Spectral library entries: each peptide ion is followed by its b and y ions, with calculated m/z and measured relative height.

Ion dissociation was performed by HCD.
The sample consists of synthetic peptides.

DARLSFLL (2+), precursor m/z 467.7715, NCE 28
132.102=51% <y1>
245.186=15% <y2>
343.172=3% <b3>
345.682=3% <b6++>
402.224=2% <b7++>
456.257=2% <b4>
543.289=10% <b5>
690.357=100% <b6>
748.472=1% <y6>
803.441=73% <b7>

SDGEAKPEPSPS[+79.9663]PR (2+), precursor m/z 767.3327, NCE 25
272.172=74% <y2>
389.130=15% <b4>
439.170=4% <y3>
460.167=31% <b5>
536.223=17% <y4>
537.753=10% <y9++>
573.271=10% <y10++>
588.262=27% <b6>
666.303=43% <y12++>
720.308=23% <y6>
814.358=24% <b8>
946.403=100% <y8>
998.443=17% <b10>
1074.498=4% <y9>
1262.494=10% <b12>

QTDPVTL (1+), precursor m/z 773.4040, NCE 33
230.114=33% <b2>
233.150=62% <y2>
345.140=65% <b3>
429.271=100% <y4>
442.193=30% <b4>
541.262=28% <b5>
642.309=20% <b6>

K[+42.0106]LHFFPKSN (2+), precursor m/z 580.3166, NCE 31
133.061=9% <y1>
220.093=40% <y2>
284.197=20% <b2>
348.188=10% <y3>
421.256=41% <b3>
438.722=60% <y7++>
445.241=64% <y4>
470.774=9% <b7++>
514.290=35% <b8++>
568.324=39% <b4>
592.309=34% <y5>
715.393=100% <b5>
739.377=33% <y6>
812.445=8% <b6>
876.436=34% <y7>
940.540=10% <b7>

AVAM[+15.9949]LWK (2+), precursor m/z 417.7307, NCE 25
147.113=5% <y1>
171.113=28% <b2>
242.150=2% <b3>
332.678=6% <y5++>
333.192=7% <y2>
382.212=6% <y6++>
389.185=2% <b4>
446.276=6% <y3>
502.269=1% <b5>
593.312=8% <y4>
664.349=100% <y5>
763.417=6% <y6>

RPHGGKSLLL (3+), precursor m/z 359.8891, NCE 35
132.102=26% <y1>
196.114=13% <b3++>
224.624=4% <b4++>
245.186=6% <y2>
253.135=2% <b5++>
254.161=100% <b2>
317.183=11% <b6++>
360.699=22% <b7++>
391.220=7% <b3>
417.241=6% <b8++>
448.242=4% <b4>
505.263=18% <b5>
633.358=14% <b6>
720.390=7% <b7>
833.474=2% <b8>

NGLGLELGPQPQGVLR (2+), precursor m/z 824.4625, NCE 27
172.072=12% <b2>
175.119=6% <y1>
285.156=23% <b3>
288.203=8% <y2>
342.177=17% <b4>
387.271=2% <y3>
444.293=9% <y4>
447.761=3% <y8++>
455.261=7% <b5>
476.272=3% <y9++>
532.814=5% <y10++>
572.352=2% <y5>
584.304=10% <b6>
597.336=2% <y11++>
653.878=2% <y12++>
669.404=47% <y6>
682.388=3% <y13++>
697.388=8% <b7>
738.930=3% <y14++>
754.409=5% <b8>
767.441=2% <y15++>
797.463=2% <y7>
894.516=57% <y8>
951.537=100% <y9>
979.521=4% <b10>
1064.621=43% <y10>
1193.664=31% <y11>
1204.632=1% <b12>
1306.748=5% <y12>
1363.769=19% <y13>

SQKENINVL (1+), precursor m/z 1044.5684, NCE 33
216.098=41% <b2>
231.170=4% <y2>
344.193=20% <b3>
473.235=79% <b4>
587.278=65% <b5>
700.362=100% <b6>
814.405=25% <b7>
829.478=27% <y7>
913.474=56% <b8>

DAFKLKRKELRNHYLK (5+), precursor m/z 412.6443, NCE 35
147.113=100% <y1>
187.071=22% <b2>
212.134=12% <y3++>
260.197=41% <y2>
280.663=3% <y4++>
315.187=21% <y7+++>
423.260=17% <y3>
452.933=4% <y10+++>
472.277=27% <y7++>
495.632=21% <y11+++>
500.632=5% <b12+++>
533.326=77% <y12+++>
546.318=14% <b13+++>
558.830=4% <b9++>
560.319=6% <y4>
576.025=59% <y13+++>
625.048=15% <y14+++>
742.944=5% <y11++>
799.486=10% <y12++>

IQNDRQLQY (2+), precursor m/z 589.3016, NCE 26
182.081=25% <y1>
242.150=81% <b2>
310.140=29% <y2>
356.193=5% <b3>
378.193=26% <b6++>
423.224=4% <y3>
434.735=31% <b7++>
471.220=3% <b4>
498.765=69% <b8++>
532.760=14% <y8++>
551.282=1% <y4>
627.321=12% <b5>
707.383=7% <y5>
755.379=55% <b6>
822.410=10% <y6>
868.464=83% <b7>
936.453=100% <y7>
996.522=22% <b8>
1064.512=14% <y8>